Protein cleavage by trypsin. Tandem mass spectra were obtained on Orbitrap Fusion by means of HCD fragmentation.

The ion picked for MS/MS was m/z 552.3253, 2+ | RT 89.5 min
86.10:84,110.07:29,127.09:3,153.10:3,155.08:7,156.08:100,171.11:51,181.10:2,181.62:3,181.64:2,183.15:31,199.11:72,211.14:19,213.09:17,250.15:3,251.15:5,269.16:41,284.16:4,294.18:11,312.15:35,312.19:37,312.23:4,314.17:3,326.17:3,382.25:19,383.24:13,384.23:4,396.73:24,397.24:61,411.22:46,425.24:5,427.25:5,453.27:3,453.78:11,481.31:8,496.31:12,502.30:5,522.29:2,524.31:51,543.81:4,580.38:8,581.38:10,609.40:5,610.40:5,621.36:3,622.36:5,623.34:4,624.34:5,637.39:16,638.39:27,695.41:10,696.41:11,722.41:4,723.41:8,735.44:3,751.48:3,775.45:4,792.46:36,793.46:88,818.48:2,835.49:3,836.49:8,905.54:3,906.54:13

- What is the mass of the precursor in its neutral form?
  Neutral mass: 1102.636 Da; formula: (m/z − 1.00728) × 2.

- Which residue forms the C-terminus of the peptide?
  H, histidine.

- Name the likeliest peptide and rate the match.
  1) TPLPDVVIIH: 99%

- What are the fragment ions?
  86.10 → immonium L/I
110.07 → immonium H
156.08 → y1
171.11 → a2
181.10 → b2-H2O
183.15 → internal PL-CO
199.11 → b2
211.14 → internal PL
213.09 → internal PD
251.15 → y2-H2O
269.16 → y2
294.18 → b3-H2O
312.15 → internal PDV
312.19 → b3
312.23 → internal VVI
314.17 → internal DVV
326.17 → internal LPD
382.25 → y3
396.73 → y7++
411.22 → internal PDVV
425.24 → internal LPDV
427.25 → internal DVVI
453.27 → y8++
481.31 → y4
522.29 → internal PLPDV
524.31 → internal PDVVI
543.81 → parent-NH3++
580.38 → y5
621.36 → internal PLPDVV
623.34 → b6
637.39 → internal PDVVII
695.41 → y6
722.41 → b7
792.46 → y7
835.49 → b8
905.54 → y8

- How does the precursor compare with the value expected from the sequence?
  With a calculated m/z of 552.3266, the error comes to -2.4 ppm.

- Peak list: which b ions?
  b2, b3, b6, b7 and b8.